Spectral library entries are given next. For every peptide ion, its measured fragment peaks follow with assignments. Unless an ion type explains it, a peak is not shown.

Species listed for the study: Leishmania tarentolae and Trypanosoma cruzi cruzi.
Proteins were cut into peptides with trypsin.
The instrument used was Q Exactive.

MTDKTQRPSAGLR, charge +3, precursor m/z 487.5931
104.053 34 imm. M
175.118 14 y1
205.100 19 a2
443.911 18 y12 3+
481.587 14 parent-H2O 3+
493.278 61 y9 2+
548.811 10 y10-NH3 2+
557.327 60 y10 2+
614.840 88 y11 2+
656.358 7 y12-H2O 2+
656.847 11 y12-NH3 2+
665.365 100 y12 2+
Estimated probability: 99%

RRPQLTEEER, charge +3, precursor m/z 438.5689
102.055 22 imm. E
158.092 19 y1-NH3
175.119 79 y1
296.181 16 b2-NH3
304.161 78 y2
432.898 19 parent-NH3 3+
441.251 27 b7 2+
505.772 100 b8 2+
521.297 45 b4-NH3
562.252 22 y4
570.296 36 b9 2+
579.301 43 y9 2+
663.293 45 y5
Estimated probability: 99%

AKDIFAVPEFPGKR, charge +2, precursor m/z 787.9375
175.118 6 y1
183.113 4 b2-NH3
200.140 11 b2
201.124 7 int. DI-CO
229.116 3 int. DI
297.155 5 b3-H2O
315.166 26 b3
376.187 10 int. DIF
400.256 7 a4
428.248 6 b4
440.263 4 y4-NH3
447.223 8 int. DIFA
457.288 9 y4
547.325 6 a5
575.317 6 b5
604.355 14 y5
646.356 10 b6
717.426 4 a7
745.428 11 b7
830.452 100 y7
929.518 20 y8
1000.555 33 y9
1147.620 37 y10
1260.720 10 y11
1375.744 11 y12
Estimated probability: 99%

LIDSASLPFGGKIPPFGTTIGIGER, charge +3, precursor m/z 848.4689
227.180 7 b2
342.203 6 b3
387.186 2 int. IDSA
411.228 2 b4-H2O
429.237 2 b4
482.262 2 b5-H2O
487.265 28 int. PFGGK
531.289 5 y5
569.291 6 b6-H2O
574.308 5 y11 2+
587.303 5 b6
600.349 26 int. PFGGKI
622.833 42 y12 2+
644.377 2 y6
682.373 3 b7-H2O
745.423 3 y7
800.458 6 y16 2+
846.473 2 y8
903.489 7 y9
913.503 2 y18-H2O 2+
922.505 29 y18 2+
979.052 4 y19 2+
1022.565 6 y20 2+
1050.558 4 y10
1058.090 3 y21 2+
1058.568 2 b11
1101.597 4 y22 2+
1147.609 14 y11
1159.109 12 y23 2+
1226.651 4 y12-H2O
1227.637 3 y12-NH3
1244.661 100 y12
1299.728 7 b13
1357.742 9 y13
1599.858 2 y16
1843.999 5 y18
Estimated probability: 99%

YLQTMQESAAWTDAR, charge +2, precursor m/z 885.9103
136.076 71 imm. Y
175.120 16 y1
202.119 8 int. QT-CO
205.101 3 int. TM-CO
212.103 23 int. QT-H2O
229.129 4 y2-NH3
230.114 24 int. QT
233.095 4 int. TM
242.150 13 int. LQ
246.156 100 y2
249.160 78 a2
258.109 7 int. QE
260.106 8 int. MQ
277.155 35 b2
325.187 8 int. LQT-H2O
343.144 7 int. QTM-H2O
343.197 6 int. LQT
361.152 7 int. QTM
389.149 5 int. MQE
405.214 25 b3
462.232 28 y4
488.252 16 b4-H2O
506.264 14 b4
619.292 8 b5-H2O
631.281 3 y5-NH3
637.304 5 b5
648.311 31 y5
719.348 32 y6
738.832 6 y13-H2O 2+
739.329 6 y13-NH3 2+
790.385 27 y7
877.418 64 y8
894.398 4 b7
988.458 6 y9-H2O
1006.460 53 y9
1116.516 6 y10-H2O
1117.502 16 y10-NH3
1134.521 69 y10
1265.560 54 y11
1348.595 5 y12-H2O
1349.578 4 y12-NH3
1366.609 69 y12
1477.649 10 y13-NH3
1494.670 15 y13
Estimated probability: 99%